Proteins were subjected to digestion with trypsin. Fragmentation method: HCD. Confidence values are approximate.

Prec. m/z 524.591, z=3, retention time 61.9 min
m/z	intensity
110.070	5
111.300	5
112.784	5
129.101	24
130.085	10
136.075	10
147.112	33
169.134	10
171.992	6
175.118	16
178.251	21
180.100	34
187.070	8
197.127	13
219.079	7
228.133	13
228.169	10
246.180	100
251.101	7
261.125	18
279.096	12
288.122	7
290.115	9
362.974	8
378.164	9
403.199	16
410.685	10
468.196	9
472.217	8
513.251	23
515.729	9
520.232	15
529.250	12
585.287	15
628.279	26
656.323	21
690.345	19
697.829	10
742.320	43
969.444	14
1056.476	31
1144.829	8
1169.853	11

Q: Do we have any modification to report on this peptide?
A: Yes. The peptide carries the following: oxidation on M2.

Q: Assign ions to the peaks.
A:
y_1: 175.12
y_4: 513.25
y_5: 628.28
y_6: 742.32
y_8: 969.44
y_9: 1056.48
y_10²⁺: 585.29
y_12²⁺: 656.32
b_2: 261.13
b_4: 403.20
y_9-NH3²⁺: 520.23
b_2-CH4SO: 197.13
int. M(ox)AA: 290.12
H immonium: 110.07

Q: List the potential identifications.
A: {"IM(ox)AALSNLNDSNHR": 0.99}